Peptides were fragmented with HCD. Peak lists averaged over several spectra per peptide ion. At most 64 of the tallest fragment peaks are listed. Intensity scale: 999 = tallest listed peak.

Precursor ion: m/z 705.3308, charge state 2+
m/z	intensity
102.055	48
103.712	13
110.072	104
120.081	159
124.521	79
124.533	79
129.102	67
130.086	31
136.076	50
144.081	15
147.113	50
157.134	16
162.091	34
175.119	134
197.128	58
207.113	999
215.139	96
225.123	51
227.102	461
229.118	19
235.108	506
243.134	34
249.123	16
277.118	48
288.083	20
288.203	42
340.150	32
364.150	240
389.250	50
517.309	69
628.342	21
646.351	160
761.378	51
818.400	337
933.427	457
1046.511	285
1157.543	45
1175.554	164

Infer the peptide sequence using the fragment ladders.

The precursor at m/z 705.3308 with charge 2+ has a neutral mass of 1408.647 Da.

We read the y series from the C-terminus, starting from water plus a proton (19.018):
y1 175.119: +156.101 = R
y2 288.203: +113.084 = L/I
y3 389.250: +101.047 = T
y4 517.309: +128.059 = Q
y5 646.351: +129.042 = E
y6 761.378: +115.027 = D
y7 818.400: +57.022 = G
y8 933.427: +115.027 = D
y9 1046.511: +113.084 = L/I
y10 1175.554: +129.043 = E
The gap from the last y ion to the whole peptide (MH+) is 234.10, which corresponds to a gap that may be A + Y, or F + S, or H + P (this step gives no order)

b fragments, read from the N-terminus, starting with one proton (1.007):
b2 235.108: +234.101 = a gap that may be A + Y, or F + S, or H + P (this step gives no order)
b3 364.150: +129.042 = E

Partial sequence: [gap 234.101]ELDGDEQTLR. Each L may be isoleucine.

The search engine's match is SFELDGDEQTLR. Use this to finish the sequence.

The gap of 234.101 is SF, calculated 234.100.
Its calculated mass is 1408.647 Da, and the precursor gives 1408.647.

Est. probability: 0.99
Annotation: 175.12: y(1) +R | 288.20: y(2) +L | 389.25: y(3) +T | 517.31: y(4) +Q | 646.35: y(5) +E | 761.38: y(6) +D | 818.40: y(7) +G | 933.43: y(8) +D | 1046.51: y(9) +L | 1175.55: y(10) +E | 235.11: b(2) +SF | 364.15: b(3) +E | 628.34: y(5)-H2O | 1157.54: y(10)-H2O | 207.11: a(2) | 197.13: internal TL-H2O | 215.14: internal TL | 225.12: internal EL-H2O | 229.12: internal LD | 243.13: internal EL | 249.12: internal FE-CO | 277.12: internal FE | 288.08: internal DGD | 102.06: immonium E | 120.08: immonium F